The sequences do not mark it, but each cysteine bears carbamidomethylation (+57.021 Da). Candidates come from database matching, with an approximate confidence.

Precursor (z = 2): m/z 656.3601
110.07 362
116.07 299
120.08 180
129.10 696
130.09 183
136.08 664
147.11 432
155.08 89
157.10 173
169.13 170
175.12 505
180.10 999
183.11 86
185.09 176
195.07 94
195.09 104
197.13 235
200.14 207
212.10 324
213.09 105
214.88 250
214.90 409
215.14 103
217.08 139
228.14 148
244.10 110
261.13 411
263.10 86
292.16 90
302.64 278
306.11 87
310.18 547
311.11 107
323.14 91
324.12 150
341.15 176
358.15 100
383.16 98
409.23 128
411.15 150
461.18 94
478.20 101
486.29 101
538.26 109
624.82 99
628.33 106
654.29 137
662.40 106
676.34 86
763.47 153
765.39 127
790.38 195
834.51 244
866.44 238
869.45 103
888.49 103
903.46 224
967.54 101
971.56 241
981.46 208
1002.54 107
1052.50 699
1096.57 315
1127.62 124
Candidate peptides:
* NPEHAGLALVYK - 0.99
Modified residues: none; Monoisotopic mass: 1310.6983 Da; Explained intensity: 38%; Bonds covered: 8 of 11; Residues the ladder does not order: N1-P2, G6-A8
Explained peaks: 129.10: y1-H2O+; 136.08: immonium Y; 310.18: y2+; 147.11: y1+; 110.07: immonium H; 212.10: b2+; 834.51: y8+; 971.56: y9+; 903.46: b9+; 790.38: b8+; 130.09: y1-NH3+; 341.15: b3+; 763.47: y7+; 324.12: b3-NH3+; 1002.54: b10+; 486.29: y9++; 478.20: b4+; 461.18: b4-NH3+; 195.07: b2-NH3+; 323.14: b3-H2O+; 292.16: y2-H2O+
Another precursor seems to contribute: LM(ox)ADTNLEAYR [z=2] - 175.12: y1+; 261.13: b2+; 538.26: y4+; 765.39: y6+; 981.46: y8+; 1052.50: y9+

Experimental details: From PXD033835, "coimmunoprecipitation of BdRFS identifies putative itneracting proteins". Organism: Brachypodium distachyon. The proteins underwent trypsin digestion. Fragment spectra were generated by HCD and measured on Q Exactive HF.